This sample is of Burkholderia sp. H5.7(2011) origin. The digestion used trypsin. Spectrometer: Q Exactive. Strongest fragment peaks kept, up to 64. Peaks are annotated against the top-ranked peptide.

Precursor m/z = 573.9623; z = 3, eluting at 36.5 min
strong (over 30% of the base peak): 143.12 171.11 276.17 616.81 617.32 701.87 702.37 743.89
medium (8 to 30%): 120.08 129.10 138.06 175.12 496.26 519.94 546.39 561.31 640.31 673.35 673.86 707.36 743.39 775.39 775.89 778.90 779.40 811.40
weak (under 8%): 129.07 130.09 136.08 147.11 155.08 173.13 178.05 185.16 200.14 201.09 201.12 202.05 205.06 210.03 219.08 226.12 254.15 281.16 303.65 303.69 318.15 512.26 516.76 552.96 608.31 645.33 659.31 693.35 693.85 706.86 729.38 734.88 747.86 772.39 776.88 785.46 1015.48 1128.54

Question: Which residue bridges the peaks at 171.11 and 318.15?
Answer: The step is 147.04; methionine (M) with oxidation has residue mass 147.04 and matches it.

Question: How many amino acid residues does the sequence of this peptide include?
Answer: 15 residues.

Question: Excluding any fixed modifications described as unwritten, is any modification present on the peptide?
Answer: Yes. The peptide carries the following: oxidation on M3.

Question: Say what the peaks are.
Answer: 143.12 is a2; 171.11 is b2; 175.12 is y1; 254.15 is b3-CH4SO; 276.17 is y2; 281.16 is y4++; 318.15 is b3; 516.76 is y8++; 561.31 is y4; 608.31 is y10-NH3++; 616.81 is y10++; 617.32 is y10++ isotope; 659.31 is y5-NH3; 673.35 is y11++; 673.86 is y11++ isotope; 693.35 is y12-NH3++; 701.87 is y12++; 743.39 is y13-CH4SO++; 743.89 is y13-CH4SO++ isotope; 772.39 is y6-NH3; 775.39 is y13++; 1015.48 is y8-NH3

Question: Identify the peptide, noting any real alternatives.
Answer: VAM[Oxidation]GLSLNEIDRETR
How sure: high, 99%
Next best: n/a

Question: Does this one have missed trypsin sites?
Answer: 1 missed, following R12.

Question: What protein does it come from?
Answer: Ribonucleoside-diphosphate reductase (DM43_2413, A0AA88Z2F8, Burkholderia cepacia), residues 329 to 343 (other genes whose proteins hold it: 7).

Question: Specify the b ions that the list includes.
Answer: b2 and b3.

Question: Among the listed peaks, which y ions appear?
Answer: y1, y2, y4, y8, y10, y11, y12 and y13.